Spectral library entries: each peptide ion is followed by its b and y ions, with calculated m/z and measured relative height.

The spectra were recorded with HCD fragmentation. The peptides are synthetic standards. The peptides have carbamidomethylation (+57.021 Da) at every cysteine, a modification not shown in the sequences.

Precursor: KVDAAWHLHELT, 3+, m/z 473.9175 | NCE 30
120.066 69 y1
228.171 5 b2
233.150 11 y2
343.198 8 b3
375.201 17 y6^2
404.709 6 b7^2
414.235 5 b4
461.251 6 b8^2
468.240 23 y7^2
485.272 8 b5
499.251 6 y4
503.759 3 y8^2
529.780 56 b9^2
539.277 5 y9^2
594.301 100 b10^2
596.791 11 y10^2
612.335 6 y5
646.325 8 y11^2
650.844 14 b11^2
671.351 5 b6
749.394 5 y6
808.410 5 b7
921.494 12 b8
935.473 3 y7

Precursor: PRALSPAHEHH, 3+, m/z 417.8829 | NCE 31
156.077 100 y1
254.161 6 b2
263.161 6 b5^2
280.122 15 y4^2
293.136 10 y2
311.687 10 b6^2
325.198 2 b3
364.167 10 y6^2
407.683 2 y7^2
415.735 12 b8^2
422.178 12 y3
438.282 10 b4
464.225 15 y8^2
480.257 19 b9^2
525.314 42 b5
548.786 19 b10^2
559.237 13 y4
622.367 29 b6
630.274 8 y5
693.404 25 b7
727.327 4 y6
830.463 6 b8
959.506 13 b9

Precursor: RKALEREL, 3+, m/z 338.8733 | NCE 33
132.102 6 y1
143.105 3 b2^2
178.624 15 b3^2
209.126 2 y3^2
235.166 3 b4^2
273.648 2 y4^2
285.203 29 b2
356.240 26 b3
377.738 9 b6^2
417.246 34 y3
442.259 6 b7^2
469.325 3 b4
546.288 100 y4
598.367 6 b5
659.372 28 y5
730.409 6 y6

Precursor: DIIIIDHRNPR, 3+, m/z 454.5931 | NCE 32
175.119 3 y1
229.118 18 b2
272.172 5 y2
340.191 87 y5^2
342.202 5 b3
386.215 4 y3
397.704 5 y6^2
454.246 28 y7^2
510.789 59 y8^2
567.331 100 y9^2
907.486 2 y7

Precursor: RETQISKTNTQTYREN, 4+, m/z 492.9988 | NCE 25
133.061 3 y1
258.132 9 b4^2
286.151 6 b2
314.674 6 b5^2
341.661 9 y5^2
387.199 19 b3
418.204 12 y3
463.576 9 b12^3
515.257 66 b4
529.783 28 b9^2
569.964 3 b14^3
580.307 19 b10^2
581.268 47 y4
612.978 3 b15^3
627.807 6 y10^2
628.341 19 b5
644.336 9 b11^2
671.323 25 y11^2
682.315 100 y5
715.373 6 b6
727.865 12 y12^2
810.374 6 y6

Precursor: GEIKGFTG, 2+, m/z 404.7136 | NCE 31
177.087 94 y2
187.071 100 b2
300.155 14 b3
428.250 6 b4
485.272 26 b5
509.272 84 y5
622.356 98 y6
632.340 58 b6
733.388 4 b7

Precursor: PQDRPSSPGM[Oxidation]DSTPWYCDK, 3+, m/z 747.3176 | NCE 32
147.113 22 y1
226.119 15 b2
262.140 11 y2
422.170 34 y3
434.687 30 y6^2
461.723 15 b9^2
497.247 15 b4
535.240 12 b10^2
585.234 37 y4
592.754 13 b11^2
636.270 10 b12^2
768.363 32 b7
771.313 25 y5
868.366 100 y6
922.438 29 b9
969.413 10 y7
1056.446 17 y8
1171.472 23 y9